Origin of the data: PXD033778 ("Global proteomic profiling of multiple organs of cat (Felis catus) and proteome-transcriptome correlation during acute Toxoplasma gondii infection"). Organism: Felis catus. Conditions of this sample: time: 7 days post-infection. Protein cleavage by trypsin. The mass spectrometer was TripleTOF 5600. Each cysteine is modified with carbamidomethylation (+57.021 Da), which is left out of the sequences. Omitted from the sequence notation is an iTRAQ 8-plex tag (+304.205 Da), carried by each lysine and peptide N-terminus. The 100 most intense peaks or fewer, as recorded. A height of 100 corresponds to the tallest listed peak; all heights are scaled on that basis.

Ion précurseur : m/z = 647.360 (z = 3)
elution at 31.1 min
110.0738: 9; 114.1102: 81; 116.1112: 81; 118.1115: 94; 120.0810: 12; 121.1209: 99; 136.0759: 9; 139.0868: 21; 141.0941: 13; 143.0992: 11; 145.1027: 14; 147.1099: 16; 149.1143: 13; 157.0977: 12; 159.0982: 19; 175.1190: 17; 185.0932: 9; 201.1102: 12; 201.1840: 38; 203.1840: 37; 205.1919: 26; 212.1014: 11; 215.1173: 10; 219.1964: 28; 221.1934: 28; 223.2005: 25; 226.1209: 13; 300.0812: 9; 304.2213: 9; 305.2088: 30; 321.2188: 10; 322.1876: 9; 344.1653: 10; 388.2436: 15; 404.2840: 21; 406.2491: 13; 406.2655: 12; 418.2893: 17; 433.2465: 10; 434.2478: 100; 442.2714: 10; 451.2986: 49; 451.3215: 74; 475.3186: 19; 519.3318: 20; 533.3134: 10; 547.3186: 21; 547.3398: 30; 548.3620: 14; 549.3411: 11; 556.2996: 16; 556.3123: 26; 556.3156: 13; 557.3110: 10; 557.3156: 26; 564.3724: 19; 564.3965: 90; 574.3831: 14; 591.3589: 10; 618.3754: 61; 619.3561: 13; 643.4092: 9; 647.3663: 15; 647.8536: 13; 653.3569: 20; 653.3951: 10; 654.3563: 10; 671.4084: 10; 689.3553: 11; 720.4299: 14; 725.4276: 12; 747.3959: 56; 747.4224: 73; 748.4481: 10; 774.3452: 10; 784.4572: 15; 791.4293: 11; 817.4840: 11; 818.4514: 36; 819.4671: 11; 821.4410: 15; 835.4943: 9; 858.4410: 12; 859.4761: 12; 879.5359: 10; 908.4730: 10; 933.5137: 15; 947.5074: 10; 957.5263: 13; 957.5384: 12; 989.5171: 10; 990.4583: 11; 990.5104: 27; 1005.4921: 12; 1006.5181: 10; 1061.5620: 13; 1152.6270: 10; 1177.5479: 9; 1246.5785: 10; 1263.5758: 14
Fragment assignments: 451.32 is y1, 564.40 is y2, 879.54 is y5, 434.25 is b1, 547.34 is b2, 618.38 is b3, 747.42 is b4, 818.45 is b5, 1061.56 is b7, 1263.58 is b9, 653.36 is y9-NH3++, 1246.58 is b9-NH3, 406.27 is a1, 647.37 is parent+++, 114.11 is reporter ion, 116.11 is reporter ion, 118.11 is reporter ion, 121.12 is reporter ion
Match: ELAEAQDDSILK
Estimated confidence: almost certain, 99%
PTMs: only the fixed ones | Intensity explained: 42% | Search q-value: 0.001 | Protein: ATP synthase F(0) complex subunit e, mitochondrial (A0ABI7VV31) | Protein positions: 244-255 | Observed mass: 1939.058 Da